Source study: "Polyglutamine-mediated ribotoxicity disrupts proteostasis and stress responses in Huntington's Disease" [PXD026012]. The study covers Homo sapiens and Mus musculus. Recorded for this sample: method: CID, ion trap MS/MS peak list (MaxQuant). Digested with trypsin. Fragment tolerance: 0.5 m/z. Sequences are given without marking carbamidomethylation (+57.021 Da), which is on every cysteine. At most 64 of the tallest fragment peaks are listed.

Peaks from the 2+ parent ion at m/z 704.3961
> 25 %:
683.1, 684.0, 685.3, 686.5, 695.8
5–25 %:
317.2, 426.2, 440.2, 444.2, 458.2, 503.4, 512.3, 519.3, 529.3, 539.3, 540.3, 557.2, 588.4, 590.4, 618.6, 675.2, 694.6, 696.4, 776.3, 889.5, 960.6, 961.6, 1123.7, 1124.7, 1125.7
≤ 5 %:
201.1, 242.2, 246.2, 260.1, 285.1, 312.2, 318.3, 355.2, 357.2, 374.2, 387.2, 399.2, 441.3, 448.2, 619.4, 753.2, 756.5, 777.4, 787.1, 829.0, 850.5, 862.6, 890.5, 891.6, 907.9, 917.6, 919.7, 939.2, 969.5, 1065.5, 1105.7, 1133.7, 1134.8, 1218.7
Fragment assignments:
285.1 → b2
357.2 → y3-NH3
374.2 → y3
448.2 → b3
503.4 → y4
519.3 → b4
618.6 → y5
675.2 → y6
695.8 → p-H2O^2
776.3 → y7
777.4 → y7 isotope
889.5 → y8
890.5 → y8 isotope
960.6 → y9
1123.7 → y10
1124.7 → y10 isotope
1133.7 → b10
1134.8 → b10 isotope
Best hit: [Carbamyl]-LKYALTGDEVKK, 75% / LK[Carbamyl]YALTGDEVKK, 10%
Too few site-determining ions to place the modification firmly.